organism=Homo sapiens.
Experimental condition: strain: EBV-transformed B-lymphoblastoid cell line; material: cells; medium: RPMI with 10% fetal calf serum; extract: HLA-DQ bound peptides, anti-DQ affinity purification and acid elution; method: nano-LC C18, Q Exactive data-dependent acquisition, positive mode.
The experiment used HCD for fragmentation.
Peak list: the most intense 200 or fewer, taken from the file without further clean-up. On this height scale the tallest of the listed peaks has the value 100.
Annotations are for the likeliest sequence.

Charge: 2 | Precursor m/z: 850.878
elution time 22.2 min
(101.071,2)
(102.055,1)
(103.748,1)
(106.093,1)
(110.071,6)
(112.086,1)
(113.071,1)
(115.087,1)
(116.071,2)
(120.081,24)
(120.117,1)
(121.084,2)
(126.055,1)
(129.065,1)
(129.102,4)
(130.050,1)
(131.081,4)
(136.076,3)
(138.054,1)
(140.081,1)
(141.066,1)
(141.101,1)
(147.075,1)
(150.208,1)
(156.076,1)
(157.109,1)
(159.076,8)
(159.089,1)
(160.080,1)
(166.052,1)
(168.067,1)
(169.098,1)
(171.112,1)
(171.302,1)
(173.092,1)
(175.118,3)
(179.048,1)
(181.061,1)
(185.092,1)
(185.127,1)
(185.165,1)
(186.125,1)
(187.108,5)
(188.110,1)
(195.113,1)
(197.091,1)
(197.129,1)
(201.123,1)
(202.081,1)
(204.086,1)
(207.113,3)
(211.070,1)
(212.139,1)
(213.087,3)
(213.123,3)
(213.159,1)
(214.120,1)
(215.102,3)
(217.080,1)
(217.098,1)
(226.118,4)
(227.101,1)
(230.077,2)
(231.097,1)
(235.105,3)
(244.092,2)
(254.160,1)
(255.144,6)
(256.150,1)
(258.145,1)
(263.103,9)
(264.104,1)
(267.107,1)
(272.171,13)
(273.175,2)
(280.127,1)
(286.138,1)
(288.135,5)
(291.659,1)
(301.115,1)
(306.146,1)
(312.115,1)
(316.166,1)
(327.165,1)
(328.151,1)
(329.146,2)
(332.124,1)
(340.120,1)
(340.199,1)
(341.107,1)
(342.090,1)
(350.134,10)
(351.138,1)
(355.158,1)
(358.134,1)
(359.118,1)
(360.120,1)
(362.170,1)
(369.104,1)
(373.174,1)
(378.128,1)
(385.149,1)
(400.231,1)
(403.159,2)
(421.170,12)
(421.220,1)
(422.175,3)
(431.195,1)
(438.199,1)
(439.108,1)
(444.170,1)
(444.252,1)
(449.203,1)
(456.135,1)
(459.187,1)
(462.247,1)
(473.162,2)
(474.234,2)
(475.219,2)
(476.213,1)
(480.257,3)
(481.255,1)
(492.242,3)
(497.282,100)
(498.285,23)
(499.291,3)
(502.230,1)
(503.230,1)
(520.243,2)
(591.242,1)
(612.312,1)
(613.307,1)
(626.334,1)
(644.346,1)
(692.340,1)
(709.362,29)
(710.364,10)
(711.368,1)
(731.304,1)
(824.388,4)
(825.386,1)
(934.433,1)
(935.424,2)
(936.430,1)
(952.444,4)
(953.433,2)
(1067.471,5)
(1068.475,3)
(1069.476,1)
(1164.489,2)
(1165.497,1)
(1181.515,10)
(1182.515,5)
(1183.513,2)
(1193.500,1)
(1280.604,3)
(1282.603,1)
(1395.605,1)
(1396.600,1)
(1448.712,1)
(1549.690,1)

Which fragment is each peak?
175.118 → y1 +R
272.171 → y2 +P
400.231 → y3 +Q
497.282 → y4 +P
612.312 → y5 +D
709.362 → y6 +P
824.388 → y7 +D
952.444 → y8 +Q
1067.471 → y9 +D
1181.515 → y10 +N
1395.605 → y12 +DV
159.076 → b2 +AS
306.146 → b3 +F
421.170 → b4 +D
520.243 → b5 +V
157.109 → y1-H2O
254.160 → y2-H2O
255.144 → y2-NH3
480.257 → y4-NH3
692.340 → y6-NH3
934.433 → y8-H2O
935.424 → y8-NH3
1164.489 → y10-NH3
141.066 → b2-H2O
288.135 → b3-H2O
403.159 → b4-H2O
502.230 → b5-H2O
731.304 → b7-H2O
131.081 → a2
492.242 → a5
185.092 → internal DP-CO
186.125 → internal VN-CO
187.108 → internal DV-CO
202.081 → internal ND-CO
207.113 → internal SF-CO
213.087 → internal DP
214.120 → internal VN
215.102 → internal DV
217.098 → internal SF-H2O
226.118 → internal PQ
230.077 → internal ND
235.105 → internal SF
244.092 → internal DQ
263.103 → internal FD
329.146 → internal DVN
332.124 → internal SFD-H2O
350.134 → internal SFD
358.134 → internal NDQ
359.118 → internal DQD
362.170 → internal FDV
438.199 → internal PDPQ
444.170 → internal DVND
449.203 → internal SFDV
473.162 → internal NDQD
476.213 → internal FDVN
101.071 → immonium Q
112.086 → immonium R-NH3
120.081 → immonium F
121.084 → immonium F+i
160.080 → b2+i
188.110 → internal DV-CO+i
256.150 → y2-NH3+i
264.104 → internal FD+i
273.175 → y2+i
351.138 → internal SFD+i
422.175 → b4+i
498.285 → y4+i
499.291 → y4+2i
503.230 → b5-H2O+i
710.364 → y6+i
711.368 → y6+2i
825.386 → y7+i
936.430 → y8-NH3+i
1068.475 → y9+i
1069.476 → y9+2i
1165.497 → y10-NH3+i
1182.515 → y10+i
1183.513 → y10+2i
1396.600 → y12+i

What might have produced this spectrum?
1) ASFDVNDQDPDPQPR | 99%